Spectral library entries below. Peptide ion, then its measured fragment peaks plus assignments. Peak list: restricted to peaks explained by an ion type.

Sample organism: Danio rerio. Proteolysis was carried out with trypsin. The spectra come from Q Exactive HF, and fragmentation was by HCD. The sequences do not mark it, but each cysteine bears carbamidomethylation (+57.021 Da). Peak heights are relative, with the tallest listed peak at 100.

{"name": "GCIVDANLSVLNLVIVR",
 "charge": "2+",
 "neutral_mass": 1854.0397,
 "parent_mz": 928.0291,
 "data": [[175.120,45,"y1"],[218.060,86,"b2"],[228.135,21,"int. NL"],[331.144,59,"b3"],[387.272,25,"y3"],[713.470,20,"y6"],[826.545,35,"y7"],[925.624,21,"y8"],[1012.663,100,"y9"],[1125.731,37,"y10"],[1239.763,38,"y11"],[1310.799,32,"y12"],[1425.851,62,"y13"],[1524.891,33,"y14"]]}
Confidence in the match: secure

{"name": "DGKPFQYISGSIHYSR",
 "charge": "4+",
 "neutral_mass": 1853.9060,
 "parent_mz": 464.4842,
 "data": [[110.072,44,"imm H"],[120.081,49,"imm F"],[136.076,100,"imm Y"],[175.119,25,"y1"],[262.152,19,"y2"],[281.641,23,"y4(2+)"],[410.209,24,"y7(2+)"],[425.216,27,"y3"],[453.725,79,"y8(2+)"],[545.269,18,"b5"],[562.281,43,"y4"],[675.359,15,"y5"],[906.452,49,"y8"]]}
Confidence in the match: secure